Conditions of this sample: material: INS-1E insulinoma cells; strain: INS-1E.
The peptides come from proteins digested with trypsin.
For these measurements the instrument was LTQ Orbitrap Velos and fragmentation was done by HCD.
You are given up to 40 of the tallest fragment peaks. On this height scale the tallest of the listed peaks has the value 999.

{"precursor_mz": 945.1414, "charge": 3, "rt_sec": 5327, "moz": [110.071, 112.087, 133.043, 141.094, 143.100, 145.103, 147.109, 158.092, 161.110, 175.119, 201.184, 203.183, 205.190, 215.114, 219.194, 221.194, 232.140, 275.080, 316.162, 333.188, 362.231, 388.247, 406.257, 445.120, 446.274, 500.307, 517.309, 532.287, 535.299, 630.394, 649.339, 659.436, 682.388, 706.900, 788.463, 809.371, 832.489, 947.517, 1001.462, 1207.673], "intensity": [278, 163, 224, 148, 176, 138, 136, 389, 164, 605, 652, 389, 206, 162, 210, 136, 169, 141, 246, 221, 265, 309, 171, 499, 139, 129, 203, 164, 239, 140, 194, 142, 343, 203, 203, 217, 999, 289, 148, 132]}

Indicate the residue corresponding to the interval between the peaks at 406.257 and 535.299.
The match is glutamate (E): gap 129.042, residue mass 129.043.

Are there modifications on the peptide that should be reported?
Yes. The peptide carries the following: an iTRAQ 8-plex tag on the N-terminus, carbamidomethylation on C4 and carbamidomethylation on C8.

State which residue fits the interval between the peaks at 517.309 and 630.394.
The distance between the peaks is 113.085, which fits the residue mass of leucine or isoleucine (L/I), 113.084.

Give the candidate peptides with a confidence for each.
[iTRAQ8plex]-TENC[Carbamidomethyl]LSSC[Carbamidomethyl]VDRFIDTTLAITGR, probability 99%

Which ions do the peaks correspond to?
112.087 is R-NH3 immonium | 133.043 is C(cam) immonium | 158.092 is y1-NH3+ | 175.119 is y1+ | 215.114 is y2-NH3+ | 232.140 is y2+ | 275.080 is int(NC[Carbamidomethyl]) | 316.162 is y3-NH3+ | 333.188 is y3+ | 406.257 is b1+ | 446.274 is y4+ | 517.309 is y5+ | 532.287 is int(DRFI) | 535.299 is b2+ | 630.394 is y6+ | 649.339 is b3+ | 682.388 is y12++ | 809.371 is b4+ | 832.489 is y8+ | 947.517 is y9+ | 1001.462 is b14++ | 1207.673 is y11+

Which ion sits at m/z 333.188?
The peak at m/z 333.188 is y3+: the last 3 residues (TGR), charge 1+.

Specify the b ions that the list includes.
b1, b2, b3, b4 and b14.

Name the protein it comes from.
Mitochondrial import inner membrane translocase subunit Tim8 B (Timm8b, P62078, Rattus norvegicus), residues 52 to 73.

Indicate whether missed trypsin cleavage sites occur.
The enzyme failed to cut after R11, giving a count of 1.